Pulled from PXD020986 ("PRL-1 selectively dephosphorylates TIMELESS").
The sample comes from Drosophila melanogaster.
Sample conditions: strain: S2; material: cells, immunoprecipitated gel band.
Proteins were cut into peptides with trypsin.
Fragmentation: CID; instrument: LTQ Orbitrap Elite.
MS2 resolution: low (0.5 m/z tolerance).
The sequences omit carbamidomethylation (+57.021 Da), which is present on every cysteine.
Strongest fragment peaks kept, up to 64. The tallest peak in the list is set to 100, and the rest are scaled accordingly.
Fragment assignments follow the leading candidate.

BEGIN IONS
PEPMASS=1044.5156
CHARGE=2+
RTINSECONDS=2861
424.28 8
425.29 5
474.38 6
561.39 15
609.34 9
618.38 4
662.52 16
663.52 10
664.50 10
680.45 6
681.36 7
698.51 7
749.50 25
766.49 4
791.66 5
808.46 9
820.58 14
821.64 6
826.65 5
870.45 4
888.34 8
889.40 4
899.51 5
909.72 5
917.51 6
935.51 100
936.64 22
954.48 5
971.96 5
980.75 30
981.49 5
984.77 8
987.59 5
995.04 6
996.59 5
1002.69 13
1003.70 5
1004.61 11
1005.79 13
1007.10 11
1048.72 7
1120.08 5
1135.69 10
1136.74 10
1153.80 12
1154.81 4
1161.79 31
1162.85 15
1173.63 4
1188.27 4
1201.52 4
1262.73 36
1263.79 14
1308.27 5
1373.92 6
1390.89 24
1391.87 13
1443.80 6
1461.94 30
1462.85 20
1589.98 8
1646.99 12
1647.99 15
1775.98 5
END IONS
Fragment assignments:
m/z 474.38: y4
m/z 561.39: y5 +S
m/z 662.52: y6 +T
m/z 749.50: y7 +S
m/z 820.58: y8 +A
m/z 935.51: y9 +S(fo)
m/z 1048.72: y10 +I
m/z 1161.79: y11 +L
m/z 1262.73: y12 +T
m/z 1390.89: y13 +Q
m/z 1461.94: y14 +A
m/z 1589.98: y15 +Q
m/z 1646.99: y16 +G
m/z 888.34: y18²⁺ +GA
m/z 980.75: y20²⁺ +GQ
m/z 698.51: b9
m/z 826.65: b10 +Q
m/z 1153.80: b13 +TLI
m/z 917.51: y9-H2O
m/z 1373.92: y13-NH3
m/z 424.28: b6-H2O
m/z 609.34: b8-H2O
m/z 680.45: b9-H2O
m/z 681.36: b9-NH3
m/z 808.46: b10-H2O
m/z 909.72: b11-H2O
m/z 1135.69: b13-H2O
m/z 899.51: a11
m/z 821.64: y8+i
m/z 936.64: y9+i
m/z 1154.81: b13+i
m/z 1162.85: y11+i
m/z 1263.79: y12+i
m/z 1391.87: y13+i
m/z 1462.85: y14+i
Proposed peptide: GAGQGAGQAQTLIS(fo)ASTSLEGR - highly likely
Modified residues: formylation on S14
Formula: C84H142N28O34
Monoisotopic mass: 2087.0243 Da
Precursor mass error: -3.7 ppm
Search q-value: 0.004
Protein: Period circadian protein (per, P07663)
Organism: Drosophila melanogaster